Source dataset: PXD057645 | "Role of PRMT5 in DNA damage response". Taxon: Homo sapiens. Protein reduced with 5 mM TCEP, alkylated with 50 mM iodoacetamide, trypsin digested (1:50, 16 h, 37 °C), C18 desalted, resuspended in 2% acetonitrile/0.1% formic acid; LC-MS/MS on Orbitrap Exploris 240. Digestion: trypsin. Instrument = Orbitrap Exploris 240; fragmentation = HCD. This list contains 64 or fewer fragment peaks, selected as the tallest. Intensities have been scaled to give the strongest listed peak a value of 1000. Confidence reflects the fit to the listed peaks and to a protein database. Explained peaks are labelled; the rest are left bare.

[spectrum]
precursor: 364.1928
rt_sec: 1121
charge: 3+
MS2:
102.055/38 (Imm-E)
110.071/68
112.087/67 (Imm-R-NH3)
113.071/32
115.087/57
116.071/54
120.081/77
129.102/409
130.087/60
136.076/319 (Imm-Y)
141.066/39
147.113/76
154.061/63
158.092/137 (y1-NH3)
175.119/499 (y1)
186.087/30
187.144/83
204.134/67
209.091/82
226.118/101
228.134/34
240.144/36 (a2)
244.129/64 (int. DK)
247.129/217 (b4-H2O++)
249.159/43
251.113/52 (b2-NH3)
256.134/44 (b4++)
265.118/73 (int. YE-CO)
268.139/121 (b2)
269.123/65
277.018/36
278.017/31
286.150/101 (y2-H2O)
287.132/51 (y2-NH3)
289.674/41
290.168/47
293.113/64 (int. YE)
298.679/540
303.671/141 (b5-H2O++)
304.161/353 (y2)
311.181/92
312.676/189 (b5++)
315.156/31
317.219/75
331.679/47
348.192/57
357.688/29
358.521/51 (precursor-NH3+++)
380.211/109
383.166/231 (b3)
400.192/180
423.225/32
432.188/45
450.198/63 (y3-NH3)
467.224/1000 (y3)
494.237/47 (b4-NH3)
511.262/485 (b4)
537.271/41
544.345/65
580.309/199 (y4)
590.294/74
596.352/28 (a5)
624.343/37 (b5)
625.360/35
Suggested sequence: (pyro)-QRDKLYER
Probability correct: 99%
Could also be: n/a
Formula: C47H75N15O15; Calculated mass: 1089.5567 Da; Error: -0.1 ppm; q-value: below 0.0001; Taxon: Homo sapiens